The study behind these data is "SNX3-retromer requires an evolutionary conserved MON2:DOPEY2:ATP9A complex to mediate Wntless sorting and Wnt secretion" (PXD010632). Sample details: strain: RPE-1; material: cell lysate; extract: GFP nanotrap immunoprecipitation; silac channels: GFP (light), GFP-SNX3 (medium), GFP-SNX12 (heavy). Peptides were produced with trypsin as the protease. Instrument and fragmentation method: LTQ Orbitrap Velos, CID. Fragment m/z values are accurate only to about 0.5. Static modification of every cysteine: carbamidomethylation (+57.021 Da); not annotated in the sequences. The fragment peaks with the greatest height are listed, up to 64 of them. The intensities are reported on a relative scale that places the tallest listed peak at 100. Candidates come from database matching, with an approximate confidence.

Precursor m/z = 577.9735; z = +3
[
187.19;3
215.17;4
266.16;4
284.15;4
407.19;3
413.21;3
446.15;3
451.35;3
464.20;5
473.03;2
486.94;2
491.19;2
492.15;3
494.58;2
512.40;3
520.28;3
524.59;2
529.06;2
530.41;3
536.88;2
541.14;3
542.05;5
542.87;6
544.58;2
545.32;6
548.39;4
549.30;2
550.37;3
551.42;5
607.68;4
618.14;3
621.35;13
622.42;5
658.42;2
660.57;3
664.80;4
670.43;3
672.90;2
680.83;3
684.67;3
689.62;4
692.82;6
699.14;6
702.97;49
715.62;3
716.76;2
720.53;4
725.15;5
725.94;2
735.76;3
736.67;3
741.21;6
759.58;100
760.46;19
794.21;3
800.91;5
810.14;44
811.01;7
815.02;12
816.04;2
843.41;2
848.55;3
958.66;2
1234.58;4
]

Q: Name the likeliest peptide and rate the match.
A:
1. ITLYDYDLLSK(+8.01)DEK(+8.01) (99%)

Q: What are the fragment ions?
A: a2 (187.19), b2 (215.17), y2-H2O (266.16), y2 (284.15), b4 (491.19), y10(2+) (621.35), y11(2+) (702.97), y12(2+) (759.58), y13(2+) (810.14), y7 (848.55)

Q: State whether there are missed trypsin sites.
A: No, none.

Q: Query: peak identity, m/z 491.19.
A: Peak at m/z 491.19, assigned b4: the first 4 residues (ITLY), charge 1+.

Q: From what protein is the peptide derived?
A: Dysferlin (DYSF, O75923), residues 1645 to 1658.

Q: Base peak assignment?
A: The annotation at m/z 759.58 is y12(2+), which stands for the last 12 residues (LYDYDLLSKDEK), charge 2+.